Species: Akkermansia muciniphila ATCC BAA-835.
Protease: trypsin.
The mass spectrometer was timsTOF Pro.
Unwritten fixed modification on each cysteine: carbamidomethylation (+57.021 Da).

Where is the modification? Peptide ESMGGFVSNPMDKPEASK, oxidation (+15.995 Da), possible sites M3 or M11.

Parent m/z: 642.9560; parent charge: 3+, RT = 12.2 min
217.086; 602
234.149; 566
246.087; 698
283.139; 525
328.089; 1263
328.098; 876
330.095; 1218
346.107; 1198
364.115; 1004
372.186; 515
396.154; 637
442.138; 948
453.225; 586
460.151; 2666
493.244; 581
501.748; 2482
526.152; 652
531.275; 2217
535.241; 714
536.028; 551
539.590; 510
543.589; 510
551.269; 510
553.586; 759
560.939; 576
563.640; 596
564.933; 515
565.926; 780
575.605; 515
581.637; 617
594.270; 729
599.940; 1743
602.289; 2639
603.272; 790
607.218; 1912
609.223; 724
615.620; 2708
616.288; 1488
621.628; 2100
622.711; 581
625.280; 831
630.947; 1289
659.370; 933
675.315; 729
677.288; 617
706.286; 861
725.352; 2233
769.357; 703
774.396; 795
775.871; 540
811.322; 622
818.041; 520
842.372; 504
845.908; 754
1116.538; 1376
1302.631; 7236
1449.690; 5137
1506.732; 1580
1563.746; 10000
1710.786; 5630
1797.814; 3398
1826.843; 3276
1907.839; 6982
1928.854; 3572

The modification must be on M3, not on M11, to fit y12 at 1302.631, y13 at 1449.690 and y15 at 1563.746. The modified residue is M3: ESM[Oxidation]GGFVSNPMDKPEASK.

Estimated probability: 99%
Fragment matches:
217.09	b2
234.15	y2
346.11	b3-H2O
364.12	b3
453.23	y8^2
460.15	b5-H2O
493.24	y9-NH3^2
501.75	y9^2
531.28	y5
599.94	y17^3
602.29	y11^2
607.22	b6-H2O
659.37	y6
706.29	b7-H2O
725.35	y13^2
774.40	y7
811.32	b8
1116.54	y10
1302.63	y12
1449.69	y13
1506.73	y14
1563.75	y15
1710.79	y16
1797.81	y17